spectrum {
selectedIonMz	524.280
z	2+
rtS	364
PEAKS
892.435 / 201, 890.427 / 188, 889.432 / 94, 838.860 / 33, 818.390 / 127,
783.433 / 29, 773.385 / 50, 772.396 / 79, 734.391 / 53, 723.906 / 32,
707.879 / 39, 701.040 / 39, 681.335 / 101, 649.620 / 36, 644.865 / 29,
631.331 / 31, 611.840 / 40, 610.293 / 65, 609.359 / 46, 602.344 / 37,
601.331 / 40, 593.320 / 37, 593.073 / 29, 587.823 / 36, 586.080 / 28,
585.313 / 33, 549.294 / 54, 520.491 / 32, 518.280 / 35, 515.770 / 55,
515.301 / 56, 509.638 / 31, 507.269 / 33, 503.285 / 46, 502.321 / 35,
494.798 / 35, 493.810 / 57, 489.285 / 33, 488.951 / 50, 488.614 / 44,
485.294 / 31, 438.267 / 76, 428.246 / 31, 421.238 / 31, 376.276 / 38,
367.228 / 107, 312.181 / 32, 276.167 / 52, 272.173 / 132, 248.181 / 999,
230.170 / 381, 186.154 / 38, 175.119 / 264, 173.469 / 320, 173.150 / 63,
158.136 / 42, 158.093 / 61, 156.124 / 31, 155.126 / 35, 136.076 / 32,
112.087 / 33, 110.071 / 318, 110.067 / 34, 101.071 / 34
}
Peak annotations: y1 +R at 175.119; y2 +T at 276.167; y5 +YGN at 610.293; y6 +A at 681.335; b1 +(tmt)-H at 367.228; b2 +A at 438.267; b3 +Y at 601.331; b5 +GN at 772.396; y1-NH3 at 158.093; precursor-NH3++ at 515.770; immonium H at 110.071; immonium R-NH3 at 112.087; immonium Y at 136.076; tag ion at 230.170
Sequence: (tmt)-HAYGNTR
Reliability: probable, 95%
Other possibilities: n/a
Explained intensity: 31% | Bond coverage: 5 of 6 | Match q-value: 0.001 | Protein: Aminopeptidase (CTHT_0067310, G0SGR7) | Residues whose order the peaks leave open: G4-N5

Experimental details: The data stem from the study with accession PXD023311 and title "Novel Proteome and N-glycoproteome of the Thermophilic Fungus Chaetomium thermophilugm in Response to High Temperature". The sample derives from Thermochaetoides thermophila. Proteins were digested with trypsin. Instrument: Q Exactive Plus; fragmentation: HCD.